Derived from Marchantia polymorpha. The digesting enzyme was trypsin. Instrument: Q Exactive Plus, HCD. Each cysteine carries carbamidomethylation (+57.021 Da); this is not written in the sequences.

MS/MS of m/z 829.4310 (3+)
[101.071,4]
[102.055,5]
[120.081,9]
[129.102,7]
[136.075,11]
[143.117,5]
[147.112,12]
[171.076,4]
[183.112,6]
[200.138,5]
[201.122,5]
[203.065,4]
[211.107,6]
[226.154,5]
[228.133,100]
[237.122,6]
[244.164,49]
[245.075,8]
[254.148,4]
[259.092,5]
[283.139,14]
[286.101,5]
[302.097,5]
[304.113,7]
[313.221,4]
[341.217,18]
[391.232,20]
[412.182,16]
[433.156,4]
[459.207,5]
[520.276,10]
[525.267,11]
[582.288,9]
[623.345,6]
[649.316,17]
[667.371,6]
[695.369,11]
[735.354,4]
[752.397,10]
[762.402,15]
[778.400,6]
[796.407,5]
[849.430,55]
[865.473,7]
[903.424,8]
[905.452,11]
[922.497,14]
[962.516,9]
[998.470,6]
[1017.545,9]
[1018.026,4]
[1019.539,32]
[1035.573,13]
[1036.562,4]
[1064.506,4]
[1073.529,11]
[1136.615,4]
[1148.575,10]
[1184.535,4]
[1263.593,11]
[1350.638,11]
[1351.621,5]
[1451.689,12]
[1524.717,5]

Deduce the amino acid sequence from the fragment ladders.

The precursor is at m/z 829.4310, its charge is 3+, and its neutral mass is 2485.271 Da.

Starting from water plus a proton (19.018), the y series reads from the C-terminus:
y1 147.112: +128.094 = K
y2 244.164: +97.052 = P
y3 391.232: +147.068 = F
y4 520.276: +129.044 = E
y5 649.316: +129.040 = E
y6 762.402: +113.086 = L/I
y7 849.430: +87.028 = S
y8 962.516: +113.086 = L/I
y9 1019.539: +57.023 = G
y10 1148.575: +129.036 = E
y11 1263.593: +115.018 = D
y12 1350.638: +87.045 = S
y13 1451.689: +101.051 = T
Spacing between the final y ion and MH+: 1034.59 = a gap of unknown composition

b series, N-terminal end first, starting from the mass of a proton (1.007):
b2 228.133: +227.126 = possibly A + R, or L/I + N, or Q + V (order not shown)
b3 341.217: +113.084 = L/I
b 623.345: +282.128 = a gap of unknown composition
b 752.397: +129.052 = E
b 865.473: +113.076 = L/I
b 922.497: +57.024 = G
b 1035.573: +113.076 = L/I
b 1136.615: +101.042 = T

These singly charged ions give only part of the sequence: <227.126>L<282.128>ELGLTSDEGLSLEEFPK. Each L may be isoleucine.

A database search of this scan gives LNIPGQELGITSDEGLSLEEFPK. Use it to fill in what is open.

LN weighs 227.127, for the gap of 227.126.
PGQ weighs 282.133, for the gap of 282.128.
Peptide mass: 2485.259 Da (calculated).

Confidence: very high
Peaks accounted for: 228.133 b2, 849.430 y7, 244.164 y2, 1019.539 y9, 391.232 y3, 341.217 b3, 649.316 y5, 412.182 internal-PGQE, 762.402 y6, 922.497 b9, 283.139 internal-PGQ, 1035.573 b10, 147.112 y1, 1451.689 y13, 1073.529 y20++, 1263.593 y11, 1350.638 y12, 525.267 internal-PGQEL, 752.397 b7, 520.276 y4, 1148.575 y10, 962.516 y8, 120.081 Imm-F, 582.288 internal-PGQELG, 245.075 internal-DE, 865.473 b8, 304.113 internal-TSD, 129.102 y1-H2O, 211.107 b2-NH3, 183.112 internal-LS-H2O, 623.345 b6, 200.138 a2, 286.101 internal-TSD-H2O, 226.154 y2-H2O, 459.207 internal-SLEE, 201.122 internal-LS, 302.097 internal-DEG, 259.092 internal-EE, 102.055 Imm-E, 203.065 internal-SD, 735.354 b7-NH3, 433.156 internal-TSDE, 1064.506 y20-H2O++, 313.221 a3, 1136.615 b11, 101.071 Imm-Q